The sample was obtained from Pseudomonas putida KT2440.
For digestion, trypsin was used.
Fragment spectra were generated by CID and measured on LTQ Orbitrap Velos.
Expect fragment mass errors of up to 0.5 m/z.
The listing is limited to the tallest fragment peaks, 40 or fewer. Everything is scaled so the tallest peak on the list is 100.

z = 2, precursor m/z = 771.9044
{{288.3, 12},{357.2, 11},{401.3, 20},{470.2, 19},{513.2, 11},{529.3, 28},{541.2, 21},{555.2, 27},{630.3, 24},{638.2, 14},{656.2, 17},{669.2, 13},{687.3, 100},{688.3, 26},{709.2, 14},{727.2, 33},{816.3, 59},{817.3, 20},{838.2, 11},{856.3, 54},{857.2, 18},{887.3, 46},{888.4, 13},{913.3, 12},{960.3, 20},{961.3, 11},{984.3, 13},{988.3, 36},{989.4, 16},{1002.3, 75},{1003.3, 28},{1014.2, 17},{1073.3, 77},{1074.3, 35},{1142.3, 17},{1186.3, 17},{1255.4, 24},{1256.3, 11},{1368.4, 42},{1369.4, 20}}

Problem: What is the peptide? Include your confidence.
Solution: GGELLADAEGTQLIR [high]

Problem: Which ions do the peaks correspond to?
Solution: 288.3: y2, 357.2: b4, 401.3: y3, 470.2: b5, 513.2: a6, 529.3: y4, 541.2: b6, 630.3: y5, 638.2: b7-H2O, 656.2: b7, 669.2: y6-H2O, 687.3: y6, 688.3: y6 M+1, 709.2: b8-H2O, 727.2: b8, 816.3: y7, 817.3: y7 M+1, 838.2: b9-H2O, 856.3: b9, 857.2: b9 M+1, 887.3: y8, 888.4: y8 M+1, 913.3: b10, 984.3: y9-H2O, 1002.3: y9, 1003.3: y9 M+1, 1014.2: b11, 1073.3: y10, 1074.3: y10 M+1, 1142.3: b12, 1186.3: y11, 1255.4: b13, 1256.3: b13 M+1, 1368.4: b14, 1369.4: b14 M+1

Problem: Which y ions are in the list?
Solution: y2, y3, y4, y5, y6, y7, y8, y9, y10 and y11.

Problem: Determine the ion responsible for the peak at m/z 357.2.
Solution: The peak at m/z 357.2 is assigned to b4, which represents the first 4 residues (GGEL), charge 1+.

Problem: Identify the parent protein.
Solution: Urease accessory protein UreE (ureE, Q88J03), residues 54 to 68.

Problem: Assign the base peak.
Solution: The peak at m/z 687.3 is the ion y6, which here means the last 6 residues (GTQLIR), charge 1+.